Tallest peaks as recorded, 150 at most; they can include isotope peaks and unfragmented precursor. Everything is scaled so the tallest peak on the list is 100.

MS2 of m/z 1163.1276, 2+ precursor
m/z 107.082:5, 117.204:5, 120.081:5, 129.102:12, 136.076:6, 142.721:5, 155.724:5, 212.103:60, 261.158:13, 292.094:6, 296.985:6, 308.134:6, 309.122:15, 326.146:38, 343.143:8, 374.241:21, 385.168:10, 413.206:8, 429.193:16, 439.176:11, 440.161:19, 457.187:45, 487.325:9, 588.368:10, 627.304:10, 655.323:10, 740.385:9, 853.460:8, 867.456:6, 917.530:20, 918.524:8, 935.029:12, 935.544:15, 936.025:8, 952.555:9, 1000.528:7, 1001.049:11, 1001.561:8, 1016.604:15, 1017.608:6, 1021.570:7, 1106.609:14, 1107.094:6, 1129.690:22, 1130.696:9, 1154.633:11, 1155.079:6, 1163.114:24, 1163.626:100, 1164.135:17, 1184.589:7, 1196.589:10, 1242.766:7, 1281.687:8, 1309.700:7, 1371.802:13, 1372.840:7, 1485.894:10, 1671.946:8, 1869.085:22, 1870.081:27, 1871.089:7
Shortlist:
- NPNMPTGEIEILVSELTILNK (confidence 99%)
Formula: C102H173N25O34S
Bond coverage: 12 of 20
Taxon: Cellulophaga lytica
Explained peaks:
261.16 → y2 +NK
374.24 → y3 +L
487.33 → y4 +I
588.37 → y5 +T
917.53 → y8 +SEL
1016.60 → y9 +V
1129.69 → y10 +L
1242.77 → y11 +I
1371.80 → y12 +E
1869.09 → y17
935.03 → y17^2+
212.10 → b2 +NP
326.15 → b3 +N
457.19 → b4 +M
129.10 → y1-H2O
308.13 → b3-H2O
309.12 → b3-NH3
439.18 → b4-H2O
440.16 → b4-NH3
429.19 → a4
1154.63 → precursor-NH3^2+
343.14 → int PNM
1017.61 → y9 13C
1130.70 → y10 13C
1870.08 → y17 13C
1871.09 → y17 13C2

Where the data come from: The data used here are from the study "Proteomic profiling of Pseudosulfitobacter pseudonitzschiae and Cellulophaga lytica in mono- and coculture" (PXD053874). The study covers Cellulophaga lytica and Pseudosulfitobacter pseudonitzschiae. Conditions of this sample: material: cells from agar colonies; medium: RMAR agar (1.2% agar). Protease: trypsin. Instrument and fragmentation method: Orbitrap Exploris 480, HCD.